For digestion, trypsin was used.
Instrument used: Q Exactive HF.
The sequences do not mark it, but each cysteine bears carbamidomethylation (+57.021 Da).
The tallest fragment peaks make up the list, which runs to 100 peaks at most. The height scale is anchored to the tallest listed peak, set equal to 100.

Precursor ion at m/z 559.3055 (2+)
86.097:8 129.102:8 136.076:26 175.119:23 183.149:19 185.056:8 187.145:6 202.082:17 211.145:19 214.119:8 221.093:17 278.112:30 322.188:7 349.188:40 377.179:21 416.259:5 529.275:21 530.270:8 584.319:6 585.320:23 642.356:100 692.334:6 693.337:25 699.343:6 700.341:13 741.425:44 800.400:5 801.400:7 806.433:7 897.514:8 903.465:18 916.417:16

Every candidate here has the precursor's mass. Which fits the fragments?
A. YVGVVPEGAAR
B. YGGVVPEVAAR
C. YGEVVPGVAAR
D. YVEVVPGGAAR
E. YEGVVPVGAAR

B, namely YGGVVPEVAAR. Matched b and y fragment ions: 2 for A, 9 for B, 5 for C, 2 for D and 2 for E.

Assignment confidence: 99%
Ion assignments: 175.119 -> y1, 416.259 -> y4, 642.356 -> y6, 741.425 -> y7, 897.514 -> y9, 221.093 -> b2, 278.112 -> b3, 377.179 -> b4, 801.400 -> b8, 349.188 -> a4, 214.119 -> internal GGV, 136.076 -> imm(Y)